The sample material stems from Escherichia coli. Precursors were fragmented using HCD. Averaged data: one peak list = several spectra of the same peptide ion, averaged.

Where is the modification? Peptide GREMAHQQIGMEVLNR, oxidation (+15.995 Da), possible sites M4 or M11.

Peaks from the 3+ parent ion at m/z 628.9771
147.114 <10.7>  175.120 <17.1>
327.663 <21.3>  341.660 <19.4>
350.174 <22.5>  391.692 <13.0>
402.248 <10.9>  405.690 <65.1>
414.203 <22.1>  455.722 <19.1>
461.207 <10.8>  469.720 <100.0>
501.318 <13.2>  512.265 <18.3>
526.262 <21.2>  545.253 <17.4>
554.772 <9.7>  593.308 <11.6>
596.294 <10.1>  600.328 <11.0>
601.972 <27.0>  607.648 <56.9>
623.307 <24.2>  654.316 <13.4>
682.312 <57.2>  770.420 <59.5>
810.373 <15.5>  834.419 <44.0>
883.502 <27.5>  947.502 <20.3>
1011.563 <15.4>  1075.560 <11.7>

b7++ at 405.690, b8++ at 469.720 and b6 at 682.312: consistent with M11, not with M4. The site of modification is M11; the peptide is GREMAHQQIGM[Oxidation]EVLNR.

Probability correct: 0.99
Annotation: 175.120 = y1, 402.248 = y3, 501.318 = y4, 834.419 = y7, 947.502 = y8, 1075.560 = y9, 545.253 = b5, 682.312 = b6, 341.660 = b6++, 810.373 = b7, 405.690 = b7++, 469.720 = b8++, 526.262 = b9++, 554.772 = b10++, 770.420 = y7-CH4SO, 883.502 = y8-CH4SO, 1011.563 = y9-CH4SO, 593.308 = y10-H2O++, 461.207 = b8-NH3++, 654.316 = a6, 607.648 = precursor-CH4SO+++, 623.307 = precursor-NH3+++